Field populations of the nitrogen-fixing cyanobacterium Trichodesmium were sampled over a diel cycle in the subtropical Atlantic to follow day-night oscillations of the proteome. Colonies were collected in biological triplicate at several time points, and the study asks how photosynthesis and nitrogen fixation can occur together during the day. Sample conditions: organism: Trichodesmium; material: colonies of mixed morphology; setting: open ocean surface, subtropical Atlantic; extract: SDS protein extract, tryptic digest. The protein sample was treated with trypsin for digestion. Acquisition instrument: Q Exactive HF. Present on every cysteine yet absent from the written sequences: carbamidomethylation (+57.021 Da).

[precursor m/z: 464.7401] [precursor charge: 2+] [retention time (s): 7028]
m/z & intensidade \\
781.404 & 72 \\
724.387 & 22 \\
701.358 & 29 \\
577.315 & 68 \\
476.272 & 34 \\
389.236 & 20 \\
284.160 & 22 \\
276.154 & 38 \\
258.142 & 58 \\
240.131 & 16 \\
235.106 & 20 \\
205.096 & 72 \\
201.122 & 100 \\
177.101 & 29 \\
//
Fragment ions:
mz,ion
201.122,internal SL
205.096,b2
781.404,y7
577.315,y5
258.142,y2-H2O
276.154,y2
476.272,y4
177.101,a2
724.387,y6
389.236,y3
Best hit: FGFTSLEK
P(correct): 0.99
PTMs: none; Chemical formula: C44H65N9O13; Calculated monoisotopic mass: 927.4702 Da; Explained intensity: 85%